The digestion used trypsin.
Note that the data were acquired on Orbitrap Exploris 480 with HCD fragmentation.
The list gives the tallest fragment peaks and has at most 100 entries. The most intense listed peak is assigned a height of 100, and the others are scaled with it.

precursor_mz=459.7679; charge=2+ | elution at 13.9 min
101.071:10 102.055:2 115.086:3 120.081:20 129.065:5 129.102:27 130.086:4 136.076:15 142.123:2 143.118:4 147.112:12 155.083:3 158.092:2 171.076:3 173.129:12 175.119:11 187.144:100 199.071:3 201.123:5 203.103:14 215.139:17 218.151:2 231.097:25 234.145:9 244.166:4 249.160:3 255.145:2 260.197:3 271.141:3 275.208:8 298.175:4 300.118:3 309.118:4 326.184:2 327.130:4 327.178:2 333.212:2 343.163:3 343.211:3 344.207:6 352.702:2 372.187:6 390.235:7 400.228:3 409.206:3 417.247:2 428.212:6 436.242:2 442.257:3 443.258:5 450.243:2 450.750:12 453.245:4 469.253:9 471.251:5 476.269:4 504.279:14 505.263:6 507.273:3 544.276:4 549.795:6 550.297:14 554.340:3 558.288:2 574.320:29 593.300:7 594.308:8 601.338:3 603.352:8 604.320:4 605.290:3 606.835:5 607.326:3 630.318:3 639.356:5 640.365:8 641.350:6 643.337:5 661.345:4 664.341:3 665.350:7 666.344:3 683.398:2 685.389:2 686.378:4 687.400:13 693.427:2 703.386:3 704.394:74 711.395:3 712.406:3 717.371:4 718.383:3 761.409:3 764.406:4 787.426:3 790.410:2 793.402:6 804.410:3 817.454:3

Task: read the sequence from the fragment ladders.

The 2+ precursor ion, m/z 459.7679, has neutral mass 917.521 Da.

From a start of water plus a proton (19.018), the y ions read from the C-terminal end:
y1 147.112: +128.094 = K
y2 234.145: +87.033 = S
y3 333.212: +99.067 = V
y4 390.235: +57.023 = G
y5 504.279: +114.044 = N
y6 603.352: +99.073 = V
y7 704.394: +101.042 = T
Going from the last y ion to the whole peptide (MH+): 214.13 = a gap consistent with L/I + T

b-ion ladder, read starting at the N-terminus, from a single proton (1.007):
b2 215.139: +214.132 = a gap consistent with L/I + T
b? 685.389: +470.250 = a gap (residues unknown)
MH+ less water exceeds the last b ion by 215.13, corresponding to a gap consistent with K + S

The steps fix (214.132 Da)TVNGVSK, where a mass stands for residues that they leave open.

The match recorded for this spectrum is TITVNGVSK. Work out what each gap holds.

TI weighs 214.132, for the gap of 214.132.
Whole peptide: calculated 917.518 Da, measured 917.521.

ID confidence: 0.99
Peak identities: y1-H2O (129.102) | y1-NH3 (130.086) | y1 (147.112) | a2 (187.144) | b2 (215.139) | y2 (234.145) | int VNG (271.141) | b3-H2O (298.175) | y3 (333.212) | y7++ (352.702) | int TVNG (372.187) | y4 (390.235) | y5 (504.279) | y6 (603.352) | b7 (685.389) | y7-H2O (686.378) | y7 (704.394)